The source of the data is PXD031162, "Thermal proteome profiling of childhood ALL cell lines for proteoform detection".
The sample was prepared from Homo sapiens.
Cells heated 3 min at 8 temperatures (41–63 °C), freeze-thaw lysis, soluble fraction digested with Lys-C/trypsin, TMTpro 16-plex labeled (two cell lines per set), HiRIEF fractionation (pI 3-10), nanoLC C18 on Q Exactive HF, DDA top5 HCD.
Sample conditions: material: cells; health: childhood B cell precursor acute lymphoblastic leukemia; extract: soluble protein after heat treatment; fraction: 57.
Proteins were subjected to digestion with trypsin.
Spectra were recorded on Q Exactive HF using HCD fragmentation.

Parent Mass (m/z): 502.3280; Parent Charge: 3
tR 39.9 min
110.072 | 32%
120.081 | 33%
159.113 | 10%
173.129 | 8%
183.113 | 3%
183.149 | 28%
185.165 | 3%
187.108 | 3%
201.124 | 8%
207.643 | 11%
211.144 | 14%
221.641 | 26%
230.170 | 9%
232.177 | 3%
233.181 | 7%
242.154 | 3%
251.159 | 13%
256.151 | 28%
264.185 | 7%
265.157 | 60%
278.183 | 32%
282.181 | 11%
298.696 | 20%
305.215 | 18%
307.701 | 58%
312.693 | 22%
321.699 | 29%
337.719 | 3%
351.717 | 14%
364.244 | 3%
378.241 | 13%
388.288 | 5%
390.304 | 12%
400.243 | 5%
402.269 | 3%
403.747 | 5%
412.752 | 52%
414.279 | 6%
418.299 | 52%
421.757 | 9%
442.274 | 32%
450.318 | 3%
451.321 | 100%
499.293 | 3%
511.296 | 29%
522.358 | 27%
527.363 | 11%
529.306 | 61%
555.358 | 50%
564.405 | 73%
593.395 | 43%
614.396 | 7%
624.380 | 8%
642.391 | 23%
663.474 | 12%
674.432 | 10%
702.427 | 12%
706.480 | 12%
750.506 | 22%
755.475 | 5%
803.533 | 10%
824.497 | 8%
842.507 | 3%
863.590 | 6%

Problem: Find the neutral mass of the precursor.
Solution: 1503.962 Da, i.e. (m/z − 1.00728) × 3.

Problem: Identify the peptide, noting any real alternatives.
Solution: [TMTpro]-HSILSVLK[TMTpro]
Match probability: 99%

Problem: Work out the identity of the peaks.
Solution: 110.072 = imm(H); 159.113 = internal SV-CO; 173.129 = internal SI-CO; 183.113 = internal SI-H2O; 187.108 = internal SV; 201.124 = internal SI; 221.641 = b1++; 256.151 = b2-H2O++; 265.157 = b2++; 305.215 = whole tag; 312.693 = b3-H2O++; 321.699 = b3++; 378.241 = b4++; 412.752 = b5-H2O++; 414.279 = a1; 421.757 = b5++; 442.274 = b1; 451.321 = y1; 511.296 = b2-H2O; 529.306 = b2; 564.405 = y2; 614.396 = a3; 624.380 = b3-H2O; 642.391 = b3; 663.474 = y3; 750.506 = y4; 755.475 = b4; 824.497 = b5-H2O; 842.507 = b5; 863.590 = y5

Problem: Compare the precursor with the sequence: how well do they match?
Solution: By calculation the m/z is 502.3284, which means an error of -0.8 ppm.

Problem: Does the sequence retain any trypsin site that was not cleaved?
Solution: No, none.